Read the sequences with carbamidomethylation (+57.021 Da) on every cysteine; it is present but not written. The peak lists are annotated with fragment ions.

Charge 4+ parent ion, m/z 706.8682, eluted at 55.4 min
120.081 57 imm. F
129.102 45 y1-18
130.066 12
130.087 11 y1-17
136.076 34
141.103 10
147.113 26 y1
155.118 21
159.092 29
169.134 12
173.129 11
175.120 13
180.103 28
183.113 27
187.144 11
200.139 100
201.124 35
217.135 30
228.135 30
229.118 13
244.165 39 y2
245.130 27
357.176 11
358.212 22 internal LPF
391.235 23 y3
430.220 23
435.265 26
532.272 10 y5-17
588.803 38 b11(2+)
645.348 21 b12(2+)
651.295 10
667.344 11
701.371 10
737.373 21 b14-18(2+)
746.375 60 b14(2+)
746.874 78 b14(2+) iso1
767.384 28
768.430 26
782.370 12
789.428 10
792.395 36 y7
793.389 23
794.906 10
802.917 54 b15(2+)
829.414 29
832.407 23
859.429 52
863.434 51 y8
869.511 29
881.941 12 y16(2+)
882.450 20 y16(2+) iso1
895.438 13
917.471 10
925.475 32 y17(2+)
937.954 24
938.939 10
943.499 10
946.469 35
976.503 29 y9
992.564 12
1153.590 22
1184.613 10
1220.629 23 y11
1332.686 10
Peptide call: MKFRGNGALSNISDLPFLAENSAFPK - probable, 90%
Modifications: none
Molecular formula: C127H198N34O37S
Calculated monoisotopic mass: 2823.4378 Da
Precursor mass error: +2.1 ppm
Bond coverage: 12 of 25
Protein: Ligand-dependent corepressor (LCOR, Q96JN0)
Position in protein: 207-232
Organism: Homo sapiens
Residues the ladder does not order: M1-L9, S13-D14, P16-F17, E20-A23

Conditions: Sample source (organism): Homo sapiens. Protein cleavage by trypsin. Ion dissociation was performed by HCD.